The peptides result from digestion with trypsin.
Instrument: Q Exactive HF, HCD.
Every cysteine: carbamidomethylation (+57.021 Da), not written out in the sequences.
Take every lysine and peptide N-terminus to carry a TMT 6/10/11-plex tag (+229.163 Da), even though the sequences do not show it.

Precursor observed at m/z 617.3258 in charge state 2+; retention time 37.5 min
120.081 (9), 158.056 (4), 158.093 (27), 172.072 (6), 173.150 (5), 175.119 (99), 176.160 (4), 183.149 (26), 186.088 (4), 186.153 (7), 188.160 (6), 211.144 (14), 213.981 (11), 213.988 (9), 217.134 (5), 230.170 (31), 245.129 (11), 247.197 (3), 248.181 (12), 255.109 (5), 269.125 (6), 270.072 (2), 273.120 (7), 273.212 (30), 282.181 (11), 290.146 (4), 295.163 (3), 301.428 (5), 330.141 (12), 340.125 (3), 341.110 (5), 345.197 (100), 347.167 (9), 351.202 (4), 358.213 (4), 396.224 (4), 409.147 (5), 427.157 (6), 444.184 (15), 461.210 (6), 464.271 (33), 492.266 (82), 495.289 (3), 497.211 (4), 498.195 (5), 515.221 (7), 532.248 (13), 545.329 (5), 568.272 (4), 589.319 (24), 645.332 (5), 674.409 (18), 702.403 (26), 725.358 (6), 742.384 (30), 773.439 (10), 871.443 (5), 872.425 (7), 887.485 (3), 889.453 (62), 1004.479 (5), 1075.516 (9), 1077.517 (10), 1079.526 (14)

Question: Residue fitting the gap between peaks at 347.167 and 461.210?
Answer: For a gap of 114.043, the match is asparagine (N), with residue mass 114.043.

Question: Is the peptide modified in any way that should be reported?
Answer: None to report.

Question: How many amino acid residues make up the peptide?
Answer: 9 residues in total.

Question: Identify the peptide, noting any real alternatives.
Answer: DFPIANGDR (confidence 0.99)

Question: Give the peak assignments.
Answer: 120.081 = F immonium | 158.093 = y1-NH3+ | 172.072 = internal-NG | 175.119 = y1+ | 183.149 = internal-PI-CO | 186.088 = internal-AN | 211.144 = internal-PI | 217.134 = internal-FP-CO | 230.170 = whole tag | 245.129 = internal-FP | 273.120 = y2-NH3+ | 282.181 = internal-PIA | 290.146 = y2+ | 330.141 = y3-NH3+ | 345.197 = b1+ | 347.167 = y3+ | 358.213 = internal-FPI | 396.224 = internal-PIAN | 444.184 = y4-NH3+ | 461.210 = y4+ | 464.271 = a2+ | 492.266 = b2+ | 515.221 = y5-NH3+ | 532.248 = y5+ | 568.272 = internal-PIANGD | 589.319 = b3+ | 645.332 = y6+ | 674.409 = a4+ | 702.403 = b4+ | 725.358 = y7-NH3+ | 742.384 = y7+ | 773.439 = b5+ | 871.443 = y8-H2O+ | 872.425 = y8-NH3+ | 887.485 = b6+ | 889.453 = y8+